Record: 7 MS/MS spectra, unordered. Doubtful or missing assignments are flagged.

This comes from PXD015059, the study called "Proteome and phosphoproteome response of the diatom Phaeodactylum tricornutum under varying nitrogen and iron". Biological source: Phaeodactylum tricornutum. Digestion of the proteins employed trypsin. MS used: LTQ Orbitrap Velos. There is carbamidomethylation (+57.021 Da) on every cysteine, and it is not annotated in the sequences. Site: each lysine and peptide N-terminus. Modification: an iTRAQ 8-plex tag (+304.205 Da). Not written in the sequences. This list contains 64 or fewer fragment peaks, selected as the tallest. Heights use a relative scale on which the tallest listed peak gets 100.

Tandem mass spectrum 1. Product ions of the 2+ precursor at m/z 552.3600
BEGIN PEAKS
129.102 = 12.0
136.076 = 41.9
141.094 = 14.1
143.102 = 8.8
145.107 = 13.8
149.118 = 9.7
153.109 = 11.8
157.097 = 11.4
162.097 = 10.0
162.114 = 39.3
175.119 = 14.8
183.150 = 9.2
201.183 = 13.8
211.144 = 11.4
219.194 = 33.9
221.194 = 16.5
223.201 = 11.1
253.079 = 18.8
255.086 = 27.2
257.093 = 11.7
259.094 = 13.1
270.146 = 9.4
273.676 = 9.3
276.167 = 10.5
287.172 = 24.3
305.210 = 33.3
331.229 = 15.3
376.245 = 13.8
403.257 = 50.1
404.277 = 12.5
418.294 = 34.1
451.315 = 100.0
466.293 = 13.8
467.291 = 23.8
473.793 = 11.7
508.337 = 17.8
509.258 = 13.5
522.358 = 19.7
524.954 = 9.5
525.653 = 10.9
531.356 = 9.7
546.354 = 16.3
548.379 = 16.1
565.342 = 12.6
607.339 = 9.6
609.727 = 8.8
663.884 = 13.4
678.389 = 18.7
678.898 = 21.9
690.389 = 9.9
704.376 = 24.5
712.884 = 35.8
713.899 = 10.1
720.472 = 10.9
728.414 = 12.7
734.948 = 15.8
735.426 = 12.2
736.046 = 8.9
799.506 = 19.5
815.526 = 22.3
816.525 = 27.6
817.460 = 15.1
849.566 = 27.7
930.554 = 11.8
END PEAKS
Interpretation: no peptide assigned

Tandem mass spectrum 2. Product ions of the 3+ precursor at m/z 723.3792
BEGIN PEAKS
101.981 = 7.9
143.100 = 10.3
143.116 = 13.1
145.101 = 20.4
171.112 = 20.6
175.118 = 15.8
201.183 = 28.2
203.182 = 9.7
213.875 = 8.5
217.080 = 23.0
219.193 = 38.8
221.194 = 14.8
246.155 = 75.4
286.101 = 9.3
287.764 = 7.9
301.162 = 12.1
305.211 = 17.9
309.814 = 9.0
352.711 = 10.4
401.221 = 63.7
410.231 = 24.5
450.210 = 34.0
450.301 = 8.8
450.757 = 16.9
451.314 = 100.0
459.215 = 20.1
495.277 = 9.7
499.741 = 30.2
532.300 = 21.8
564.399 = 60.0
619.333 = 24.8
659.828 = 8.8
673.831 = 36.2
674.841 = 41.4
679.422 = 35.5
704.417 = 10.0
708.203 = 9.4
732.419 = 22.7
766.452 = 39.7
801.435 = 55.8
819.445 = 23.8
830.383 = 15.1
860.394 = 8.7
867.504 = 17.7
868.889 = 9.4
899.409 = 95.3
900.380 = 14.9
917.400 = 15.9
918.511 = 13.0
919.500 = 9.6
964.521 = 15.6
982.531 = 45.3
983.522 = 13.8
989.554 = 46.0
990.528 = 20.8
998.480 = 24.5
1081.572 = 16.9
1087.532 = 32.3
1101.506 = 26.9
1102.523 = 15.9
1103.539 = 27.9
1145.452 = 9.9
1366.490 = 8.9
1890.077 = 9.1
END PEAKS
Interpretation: SAS[Phospho]SLSVAVDTSDIK (more likely than not, 65%) / S[Phospho]ASSLSVAVDTSDIK (less likely, 15%) / SASS[Phospho]LSVAVDTSDIK (less likely, 15%)
Identified fragments (first sequence):
BEGIN PEAKS
101.981 = 7.9 [?]
143.100 = 10.3 [?]
143.116 = 13.1 [int(VA-CO)]
145.101 = 20.4 [?]
171.112 = 20.6 [int(VA)]
175.118 = 15.8 [?]
201.183 = 28.2 [?]
203.182 = 9.7 [?]
213.875 = 8.5 [?]
217.080 = 23.0 [int(DT)]
219.193 = 38.8 [?]
221.194 = 14.8 [?]
246.155 = 75.4 [?]
286.101 = 9.3 [?]
287.764 = 7.9 [?]
301.162 = 12.1 [?]
305.211 = 17.9 [cleaved tag]
309.814 = 9.0 [?]
352.711 = 10.4 [?]
401.221 = 63.7 [?]
410.231 = 24.5 [?]
450.210 = 34.0 [?]
450.301 = 8.8 [?]
450.757 = 16.9 [?]
451.314 = 100.0 [y1]
459.215 = 20.1 [?]
495.277 = 9.7 [?]
499.741 = 30.2 [?]
532.300 = 21.8 [b3-H3PO4]
564.399 = 60.0 [y2]
619.333 = 24.8 [b4-H3PO4]
659.828 = 8.8 [?]
673.831 = 36.2 [?]
674.841 = 41.4 [?]
679.422 = 35.5 [y3]
704.417 = 10.0 [?]
708.203 = 9.4 [?]
732.419 = 22.7 [b5-H3PO4]
766.452 = 39.7 [y4]
801.435 = 55.8 [?]
819.445 = 23.8 [b6-H3PO4]
830.383 = 15.1 [b5]
860.394 = 8.7 [?]
867.504 = 17.7 [y5]
868.889 = 9.4 [?]
899.409 = 95.3 [b6-H2O]
900.380 = 14.9 [?]
917.400 = 15.9 [?]
918.511 = 13.0 [b7-H3PO4]
919.500 = 9.6 [?]
964.521 = 15.6 [y6-H2O]
982.531 = 45.3 [y6]
983.522 = 13.8 [?]
989.554 = 46.0 [b8-H3PO4]
990.528 = 20.8 [?]
998.480 = 24.5 [b7-H2O]
1081.572 = 16.9 [?]
1087.532 = 32.3 [b8]
1101.506 = 26.9 [?]
1102.523 = 15.9 [?]
1103.539 = 27.9 [?]
1145.452 = 9.9 [?]
1366.490 = 8.9 [?]
1890.077 = 9.1 [?]
END PEAKS

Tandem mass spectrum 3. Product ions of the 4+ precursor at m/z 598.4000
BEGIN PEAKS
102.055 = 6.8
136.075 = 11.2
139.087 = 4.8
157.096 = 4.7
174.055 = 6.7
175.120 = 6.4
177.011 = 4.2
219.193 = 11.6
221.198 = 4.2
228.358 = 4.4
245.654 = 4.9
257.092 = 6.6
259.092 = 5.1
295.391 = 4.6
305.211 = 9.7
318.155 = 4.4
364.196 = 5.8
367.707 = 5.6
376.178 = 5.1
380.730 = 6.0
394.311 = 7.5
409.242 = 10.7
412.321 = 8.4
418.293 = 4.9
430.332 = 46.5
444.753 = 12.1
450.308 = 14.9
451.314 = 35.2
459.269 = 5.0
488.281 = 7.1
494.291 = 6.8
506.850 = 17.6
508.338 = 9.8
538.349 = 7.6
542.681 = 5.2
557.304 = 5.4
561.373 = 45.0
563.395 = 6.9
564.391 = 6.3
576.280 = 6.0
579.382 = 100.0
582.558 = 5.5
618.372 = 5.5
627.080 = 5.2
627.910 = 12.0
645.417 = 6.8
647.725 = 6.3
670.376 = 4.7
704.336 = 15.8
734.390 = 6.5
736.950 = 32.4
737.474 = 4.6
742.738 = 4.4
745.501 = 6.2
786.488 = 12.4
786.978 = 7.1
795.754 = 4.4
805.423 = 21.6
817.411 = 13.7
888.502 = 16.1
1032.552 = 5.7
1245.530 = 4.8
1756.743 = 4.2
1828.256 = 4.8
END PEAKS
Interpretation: no peptide assigned

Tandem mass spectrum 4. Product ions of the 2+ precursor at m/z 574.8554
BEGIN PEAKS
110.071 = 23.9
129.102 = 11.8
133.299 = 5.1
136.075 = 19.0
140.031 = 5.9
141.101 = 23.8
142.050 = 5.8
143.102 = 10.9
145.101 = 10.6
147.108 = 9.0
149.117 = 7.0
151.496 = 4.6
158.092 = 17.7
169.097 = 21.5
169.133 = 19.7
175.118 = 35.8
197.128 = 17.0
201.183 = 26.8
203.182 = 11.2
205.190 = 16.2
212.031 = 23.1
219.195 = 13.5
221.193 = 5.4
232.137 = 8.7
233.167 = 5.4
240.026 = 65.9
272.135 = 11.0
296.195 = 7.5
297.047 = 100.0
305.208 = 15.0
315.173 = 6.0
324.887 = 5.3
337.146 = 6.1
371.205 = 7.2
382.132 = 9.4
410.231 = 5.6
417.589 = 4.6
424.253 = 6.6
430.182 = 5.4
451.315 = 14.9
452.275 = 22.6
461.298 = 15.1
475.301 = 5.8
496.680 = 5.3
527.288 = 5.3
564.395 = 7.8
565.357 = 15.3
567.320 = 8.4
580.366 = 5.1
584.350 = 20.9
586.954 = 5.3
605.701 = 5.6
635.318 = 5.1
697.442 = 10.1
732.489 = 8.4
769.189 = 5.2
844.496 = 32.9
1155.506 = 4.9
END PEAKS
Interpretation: FLPVVNR (less likely, 35%)
Identified fragments:
BEGIN PEAKS
110.071 = 23.9 [?]
129.102 = 11.8 [?]
133.299 = 5.1 [?]
136.075 = 19.0 [?]
140.031 = 5.9 [?]
141.101 = 23.8 [?]
142.050 = 5.8 [?]
143.102 = 10.9 [?]
145.101 = 10.6 [?]
147.108 = 9.0 [?]
149.117 = 7.0 [?]
151.496 = 4.6 [?]
158.092 = 17.7 [y1-NH3]
169.097 = 21.5 [?]
169.133 = 19.7 [?]
175.118 = 35.8 [y1]
197.128 = 17.0 [?]
201.183 = 26.8 [?]
203.182 = 11.2 [?]
205.190 = 16.2 [?]
212.031 = 23.1 [?]
219.195 = 13.5 [?]
221.193 = 5.4 [?]
232.137 = 8.7 [?]
233.167 = 5.4 [?]
240.026 = 65.9 [?]
272.135 = 11.0 [y2-NH3]
296.195 = 7.5 [?]
297.047 = 100.0 [?]
305.208 = 15.0 [?]
315.173 = 6.0 [?]
324.887 = 5.3 [?]
337.146 = 6.1 [?]
371.205 = 7.2 [y3-NH3]
382.132 = 9.4 [?]
410.231 = 5.6 [?]
417.589 = 4.6 [?]
424.253 = 6.6 [?]
430.182 = 5.4 [?]
451.315 = 14.9 [?]
452.275 = 22.6 [b1]
461.298 = 15.1 [?]
475.301 = 5.8 [?]
496.680 = 5.3 [?]
527.288 = 5.3 [?]
564.395 = 7.8 [?]
565.357 = 15.3 [b2]
567.320 = 8.4 [y5-NH3]
580.366 = 5.1 [?]
584.350 = 20.9 [y5]
586.954 = 5.3 [?]
605.701 = 5.6 [?]
635.318 = 5.1 [?]
697.442 = 10.1 [y6]
732.489 = 8.4 [?]
769.189 = 5.2 [?]
844.496 = 32.9 [?]
1155.506 = 4.9 [?]
END PEAKS

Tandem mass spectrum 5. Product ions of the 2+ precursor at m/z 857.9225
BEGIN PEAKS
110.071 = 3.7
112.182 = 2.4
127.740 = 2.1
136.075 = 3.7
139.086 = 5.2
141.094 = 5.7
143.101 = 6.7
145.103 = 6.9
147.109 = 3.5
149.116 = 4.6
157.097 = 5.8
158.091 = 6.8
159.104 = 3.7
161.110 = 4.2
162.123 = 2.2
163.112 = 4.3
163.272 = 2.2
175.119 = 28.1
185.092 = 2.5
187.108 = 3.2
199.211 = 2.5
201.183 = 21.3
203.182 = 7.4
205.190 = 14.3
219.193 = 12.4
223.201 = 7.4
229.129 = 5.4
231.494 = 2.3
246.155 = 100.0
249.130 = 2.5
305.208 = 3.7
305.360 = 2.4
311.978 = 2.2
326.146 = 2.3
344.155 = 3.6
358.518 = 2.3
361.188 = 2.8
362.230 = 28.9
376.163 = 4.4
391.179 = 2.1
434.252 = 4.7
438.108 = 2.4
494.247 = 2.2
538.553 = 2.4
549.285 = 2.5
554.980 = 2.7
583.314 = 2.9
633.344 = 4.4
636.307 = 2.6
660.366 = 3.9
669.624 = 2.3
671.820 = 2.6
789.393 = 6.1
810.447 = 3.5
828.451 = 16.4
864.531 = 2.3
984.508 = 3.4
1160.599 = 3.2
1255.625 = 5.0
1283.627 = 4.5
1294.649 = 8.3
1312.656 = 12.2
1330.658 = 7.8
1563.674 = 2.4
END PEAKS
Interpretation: GPSSSS[Phospho]PASVLDAR (more likely than not, 80%) / GPSSS[Phospho]SPASVLDAR (less likely, 15%)
Identified fragments (first sequence):
BEGIN PEAKS
110.071 = 3.7 [?]
112.182 = 2.4 [?]
127.740 = 2.1 [?]
136.075 = 3.7 [?]
139.086 = 5.2 [?]
141.094 = 5.7 [?]
143.101 = 6.7 [?]
145.103 = 6.9 [?]
147.109 = 3.5 [?]
149.116 = 4.6 [?]
157.097 = 5.8 [int(PS-CO)]
158.091 = 6.8 [y1-NH3]
159.104 = 3.7 [?]
161.110 = 4.2 [?]
162.123 = 2.2 [?]
163.112 = 4.3 [?]
163.272 = 2.2 [?]
175.119 = 28.1 [y1]
185.092 = 2.5 [int(PS)]
187.108 = 3.2 [int(SV)]
199.211 = 2.5 [?]
201.183 = 21.3 [?]
203.182 = 7.4 [?]
205.190 = 14.3 [?]
219.193 = 12.4 [?]
223.201 = 7.4 [?]
229.129 = 5.4 [y2-NH3]
231.494 = 2.3 [?]
246.155 = 100.0 [y2]
249.130 = 2.5 [?]
305.208 = 3.7 [?]
305.360 = 2.4 [?]
311.978 = 2.2 [?]
326.146 = 2.3 [?]
344.155 = 3.6 [y3-NH3]
358.518 = 2.3 [?]
361.188 = 2.8 [y3]
362.230 = 28.9 [b1]
376.163 = 4.4 [?]
391.179 = 2.1 [?]
434.252 = 4.7 [?]
438.108 = 2.4 [?]
494.247 = 2.2 [?]
538.553 = 2.4 [?]
549.285 = 2.5 [?]
554.980 = 2.7 [?]
583.314 = 2.9 [?]
633.344 = 4.4 [b4]
636.307 = 2.6 [?]
660.366 = 3.9 [y6]
669.624 = 2.3 [?]
671.820 = 2.6 [?]
789.393 = 6.1 [b6-H3PO4]
810.447 = 3.5 [y8-H2O]
828.451 = 16.4 [y8]
864.531 = 2.3 [?]
984.508 = 3.4 [y10-H3PO4]
1160.599 = 3.2 [?]
1255.625 = 5.0 [y13-H3PO4]
1283.627 = 4.5 [?]
1294.649 = 8.3 [?]
1312.656 = 12.2 [?]
1330.658 = 7.8 [?]
1563.674 = 2.4 [?]
END PEAKS

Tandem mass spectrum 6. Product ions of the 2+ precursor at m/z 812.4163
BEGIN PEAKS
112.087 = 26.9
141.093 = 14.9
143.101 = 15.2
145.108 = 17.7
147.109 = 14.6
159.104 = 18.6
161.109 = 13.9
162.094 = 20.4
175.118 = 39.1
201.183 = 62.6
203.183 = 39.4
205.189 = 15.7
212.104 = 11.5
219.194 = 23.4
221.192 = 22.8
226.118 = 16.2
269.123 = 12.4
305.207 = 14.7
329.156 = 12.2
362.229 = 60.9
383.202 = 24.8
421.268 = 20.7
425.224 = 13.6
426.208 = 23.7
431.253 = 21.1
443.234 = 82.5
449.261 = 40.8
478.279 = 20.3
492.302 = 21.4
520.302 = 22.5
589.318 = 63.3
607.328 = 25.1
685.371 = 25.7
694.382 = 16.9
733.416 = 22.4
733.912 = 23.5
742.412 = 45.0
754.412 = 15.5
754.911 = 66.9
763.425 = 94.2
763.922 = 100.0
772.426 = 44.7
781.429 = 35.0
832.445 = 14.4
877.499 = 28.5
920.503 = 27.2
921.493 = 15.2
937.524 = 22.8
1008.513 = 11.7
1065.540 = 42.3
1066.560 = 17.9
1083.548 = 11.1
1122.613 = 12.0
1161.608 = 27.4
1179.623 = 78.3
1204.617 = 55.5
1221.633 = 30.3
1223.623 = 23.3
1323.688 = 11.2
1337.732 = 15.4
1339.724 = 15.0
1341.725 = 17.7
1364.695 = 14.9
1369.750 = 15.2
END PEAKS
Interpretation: GSAS[Phospho]PQLRPNGR (almost certain, 99%)
Chemical formula: C57[13C]7H111N23[15N]O23P | Share of listed intensity explained: 38%
Identified fragments:
BEGIN PEAKS
112.087 = 26.9 [R-NH3 immonium]
141.093 = 14.9 [?]
143.101 = 15.2 [?]
145.108 = 17.7 [?]
147.109 = 14.6 [?]
159.104 = 18.6 [?]
161.109 = 13.9 [?]
162.094 = 20.4 [?]
175.118 = 39.1 [y1]
201.183 = 62.6 [?]
203.183 = 39.4 [?]
205.189 = 15.7 [?]
212.104 = 11.5 [?]
219.194 = 23.4 [?]
221.192 = 22.8 [?]
226.118 = 16.2 [?]
269.123 = 12.4 [int(PNG)]
305.207 = 14.7 [?]
329.156 = 12.2 [y3-NH3]
362.229 = 60.9 [b1]
383.202 = 24.8 [?]
421.268 = 20.7 [a2]
425.224 = 13.6 [y4-H2O]
426.208 = 23.7 [y4-NH3]
431.253 = 21.1 [b2-H2O]
443.234 = 82.5 [y4]
449.261 = 40.8 [b2]
478.279 = 20.3 [?]
492.302 = 21.4 [a3]
520.302 = 22.5 [b3]
589.318 = 63.3 [b4-H3PO4]
607.328 = 25.1 [?]
685.371 = 25.7 [?]
694.382 = 16.9 [?]
733.416 = 22.4 [?]
733.912 = 23.5 [?]
742.412 = 45.0 [?]
754.412 = 15.5 [?]
754.911 = 66.9 [?]
763.425 = 94.2 [parent-H3PO4 2+]
763.922 = 100.0 [parent-H3PO4 2+ 13C]
772.426 = 44.7 [?]
781.429 = 35.0 [?]
832.445 = 14.4 [?]
877.499 = 28.5 [?]
920.503 = 27.2 [y8-NH3]
921.493 = 15.2 [?]
937.524 = 22.8 [y8]
1008.513 = 11.7 [?]
1065.540 = 42.3 [?]
1066.560 = 17.9 [?]
1083.548 = 11.1 [?]
1122.613 = 12.0 [?]
1161.608 = 27.4 [?]
1179.623 = 78.3 [?]
1204.617 = 55.5 [?]
1221.633 = 30.3 [?]
1223.623 = 23.3 [?]
1323.688 = 11.2 [?]
1337.732 = 15.4 [?]
1339.724 = 15.0 [?]
1341.725 = 17.7 [?]
1364.695 = 14.9 [?]
1369.750 = 15.2 [?]
END PEAKS

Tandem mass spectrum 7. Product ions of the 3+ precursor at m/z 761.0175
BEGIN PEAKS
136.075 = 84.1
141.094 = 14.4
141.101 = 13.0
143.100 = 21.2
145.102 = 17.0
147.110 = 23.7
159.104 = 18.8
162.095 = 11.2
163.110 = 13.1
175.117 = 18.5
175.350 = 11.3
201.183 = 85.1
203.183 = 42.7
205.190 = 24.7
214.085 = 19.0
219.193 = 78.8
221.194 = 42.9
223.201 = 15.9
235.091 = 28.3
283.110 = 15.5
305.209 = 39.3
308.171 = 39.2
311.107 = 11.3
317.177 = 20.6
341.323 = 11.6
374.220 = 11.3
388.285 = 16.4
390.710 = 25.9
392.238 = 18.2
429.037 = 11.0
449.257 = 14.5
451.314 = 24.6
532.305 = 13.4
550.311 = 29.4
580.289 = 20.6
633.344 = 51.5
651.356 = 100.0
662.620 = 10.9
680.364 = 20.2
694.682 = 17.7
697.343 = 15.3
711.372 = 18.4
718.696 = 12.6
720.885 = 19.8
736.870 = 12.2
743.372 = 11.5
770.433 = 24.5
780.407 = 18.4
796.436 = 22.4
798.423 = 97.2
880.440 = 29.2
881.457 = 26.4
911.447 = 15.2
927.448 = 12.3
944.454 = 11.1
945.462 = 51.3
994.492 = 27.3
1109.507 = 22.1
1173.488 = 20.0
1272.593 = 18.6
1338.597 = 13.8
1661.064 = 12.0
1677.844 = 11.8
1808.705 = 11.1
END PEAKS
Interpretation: SGTTFM[Oxidation]YDDM[Oxidation]KESE (almost certain, 99%)
Chemical formula: C82[13C]14H149N21[15N]2O36S2 | Share of listed intensity explained: 41%
Identified fragments:
BEGIN PEAKS
136.075 = 84.1 [Y immonium]
141.094 = 14.4 [?]
141.101 = 13.0 [?]
143.100 = 21.2 [?]
145.102 = 17.0 [?]
147.110 = 23.7 [?]
159.104 = 18.8 [?]
162.095 = 11.2 [?]
163.110 = 13.1 [?]
175.117 = 18.5 [?]
175.350 = 11.3 [?]
201.183 = 85.1 [?]
203.183 = 42.7 [?]
205.190 = 24.7 [?]
214.085 = 19.0 [?]
219.193 = 78.8 [?]
221.194 = 42.9 [?]
223.201 = 15.9 [?]
235.091 = 28.3 [y2]
283.110 = 15.5 [?]
305.209 = 39.3 [cleaved tag]
308.171 = 39.2 [?]
311.107 = 11.3 [?]
317.177 = 20.6 [?]
341.323 = 11.6 [?]
374.220 = 11.3 [?]
388.285 = 16.4 [?]
390.710 = 25.9 [?]
392.238 = 18.2 [b1]
429.037 = 11.0 [?]
449.257 = 14.5 [b2]
451.314 = 24.6 [?]
532.305 = 13.4 [b3-H2O]
550.311 = 29.4 [b3]
580.289 = 20.6 [?]
633.344 = 51.5 [b4-H2O]
651.356 = 100.0 [b4]
662.620 = 10.9 [?]
680.364 = 20.2 [?]
694.682 = 17.7 [?]
697.343 = 15.3 [?]
711.372 = 18.4 [?]
718.696 = 12.6 [?]
720.885 = 19.8 [?]
736.870 = 12.2 [?]
743.372 = 11.5 [?]
770.433 = 24.5 [a5]
780.407 = 18.4 [b5-H2O]
796.436 = 22.4 [y4]
798.423 = 97.2 [b5]
880.440 = 29.2 [?]
881.457 = 26.4 [b6-CH4SO]
911.447 = 15.2 [?]
927.448 = 12.3 [b6-H2O]
944.454 = 11.1 [?]
945.462 = 51.3 [b6]
994.492 = 27.3 [y6-CH4SO]
1109.507 = 22.1 [?]
1173.488 = 20.0 [?]
1272.593 = 18.6 [?]
1338.597 = 13.8 [b9]
1661.064 = 12.0 [?]
1677.844 = 11.8 [?]
1808.705 = 11.1 [?]
END PEAKS